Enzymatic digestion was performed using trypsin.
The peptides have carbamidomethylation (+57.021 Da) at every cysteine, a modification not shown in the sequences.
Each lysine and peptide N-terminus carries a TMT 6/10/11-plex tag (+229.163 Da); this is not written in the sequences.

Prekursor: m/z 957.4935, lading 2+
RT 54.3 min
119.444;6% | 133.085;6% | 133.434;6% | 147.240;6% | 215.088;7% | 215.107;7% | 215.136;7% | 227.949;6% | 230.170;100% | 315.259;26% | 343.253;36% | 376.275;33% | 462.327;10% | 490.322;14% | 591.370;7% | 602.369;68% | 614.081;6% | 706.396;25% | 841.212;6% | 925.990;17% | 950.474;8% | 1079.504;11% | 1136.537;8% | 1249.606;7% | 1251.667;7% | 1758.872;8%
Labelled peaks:
mz,ion
376.275,y1
602.369,y3
343.253,b1
490.322,b2
591.370,b3
706.396,b4
315.259,a1
462.327,a2
230.170,cleaved tag
Call: LFTDM(ox)CEGLPEK (almost certain, 99%)
Molecular formula: C78[13C]8H138N16[15N]2O26S2; Mass error: +2.3 ppm; Intensity explained: 71%; Bonds covered: 6 of 11; Neutral mass: 1912.972 Da; Order not shown by the fragments: M5-L9, P10-E11